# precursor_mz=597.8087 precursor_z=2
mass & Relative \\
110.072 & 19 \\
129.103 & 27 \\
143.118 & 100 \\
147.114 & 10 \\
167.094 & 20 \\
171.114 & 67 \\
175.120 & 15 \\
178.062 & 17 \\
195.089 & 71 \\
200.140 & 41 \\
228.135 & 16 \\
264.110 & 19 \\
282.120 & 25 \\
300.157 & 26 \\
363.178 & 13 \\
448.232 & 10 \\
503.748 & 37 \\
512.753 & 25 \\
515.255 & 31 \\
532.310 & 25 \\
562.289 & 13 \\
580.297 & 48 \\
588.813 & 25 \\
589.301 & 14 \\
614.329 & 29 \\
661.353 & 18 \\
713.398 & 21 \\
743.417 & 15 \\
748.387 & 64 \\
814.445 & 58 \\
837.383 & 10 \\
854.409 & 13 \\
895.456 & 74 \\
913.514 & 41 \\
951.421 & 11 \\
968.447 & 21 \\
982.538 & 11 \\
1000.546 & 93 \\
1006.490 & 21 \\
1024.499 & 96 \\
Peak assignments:
129.103,y(1)-H2O
143.118,a(2)
147.114,y(1)
171.114,b(2)
200.140,internal AK
300.157,b(3)
448.232,y(8)++
503.748,y(9)-H2O++
512.753,y(9)++
532.310,y(5)
562.289,y(10)++
661.353,y(6)
748.387,y(7)
895.456,y(8)
1006.490,y(9)-H2O
1024.499,y(9)
Call: AVEFSEGAKEK (0.99)
Molecular formula: C52H83N13O19
Calculated monoisotopic mass: 1193.5928 Da
Precursor error: +8.4 ppm
Explained intensity: 50%
Protein: Large ribosomal subunit protein uL15 (rpl15, Q6LXD1)
Residues: 122-132
Protein's organism: Methanococcus maripaludis
Measured neutral mass: 1193.603 Da
Residues the ladder does not order: G7-E10
Likely also present: GHSVTVVGPGER, 2+, precursor 597.82. Ions: y(1) 175.120, b(2) 195.089, b(3) 282.120, y(6) 614.329, y(7) 713.398, y(8) 814.445, y(9) 913.514, y(10) 1000.546

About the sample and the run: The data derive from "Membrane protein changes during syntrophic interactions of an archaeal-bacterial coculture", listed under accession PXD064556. Organisms in this study: Nitratidesulfovibrio vulgaris str. Hildenborough and Methanococcus maripaludis S2. Experimental condition: material: whole cells; medium: CCMA medium, anaerobic, 37 °C; time: stationary phase. The proteins underwent trypsin digestion. Setup: Orbitrap Exploris 480, HCD.